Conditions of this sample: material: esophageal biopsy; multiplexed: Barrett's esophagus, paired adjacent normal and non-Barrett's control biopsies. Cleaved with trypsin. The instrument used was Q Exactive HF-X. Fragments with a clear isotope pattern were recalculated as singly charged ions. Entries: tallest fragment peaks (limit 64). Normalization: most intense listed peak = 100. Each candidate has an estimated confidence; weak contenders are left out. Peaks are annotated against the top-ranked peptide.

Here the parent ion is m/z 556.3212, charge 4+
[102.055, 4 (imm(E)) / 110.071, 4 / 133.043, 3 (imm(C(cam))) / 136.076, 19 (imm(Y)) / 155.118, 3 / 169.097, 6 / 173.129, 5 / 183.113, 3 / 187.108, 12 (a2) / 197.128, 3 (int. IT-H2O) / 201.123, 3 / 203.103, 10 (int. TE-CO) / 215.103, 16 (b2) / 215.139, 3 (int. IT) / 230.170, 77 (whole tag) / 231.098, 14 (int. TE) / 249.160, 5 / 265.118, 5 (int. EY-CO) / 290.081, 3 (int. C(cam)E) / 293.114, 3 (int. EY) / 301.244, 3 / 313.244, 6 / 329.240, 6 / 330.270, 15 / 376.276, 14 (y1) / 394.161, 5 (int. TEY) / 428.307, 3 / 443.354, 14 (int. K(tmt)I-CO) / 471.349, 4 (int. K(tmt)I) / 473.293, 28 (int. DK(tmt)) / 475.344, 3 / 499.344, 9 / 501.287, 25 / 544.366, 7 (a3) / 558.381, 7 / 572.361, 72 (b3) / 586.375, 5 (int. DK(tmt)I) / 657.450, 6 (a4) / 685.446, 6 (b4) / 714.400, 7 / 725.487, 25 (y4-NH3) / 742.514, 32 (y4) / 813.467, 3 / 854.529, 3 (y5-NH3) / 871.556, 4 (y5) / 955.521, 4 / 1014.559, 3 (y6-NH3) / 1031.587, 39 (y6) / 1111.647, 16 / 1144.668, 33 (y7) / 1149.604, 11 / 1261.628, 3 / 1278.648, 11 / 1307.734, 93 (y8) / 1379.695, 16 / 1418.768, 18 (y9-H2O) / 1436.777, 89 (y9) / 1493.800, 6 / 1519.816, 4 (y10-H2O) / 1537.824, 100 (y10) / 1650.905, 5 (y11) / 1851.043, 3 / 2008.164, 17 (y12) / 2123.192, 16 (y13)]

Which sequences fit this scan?
VDK(tmt)ITEYLC(cam)EPLRK(tmt) (0.99)

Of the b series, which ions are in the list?
b2, b3 and b4.

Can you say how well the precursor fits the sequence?
Computed m/z 556.3209, giving +0.5 ppm error.

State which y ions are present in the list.
y1, y4, y5, y6, y7, y8, y9, y10, y11, y12 and y13.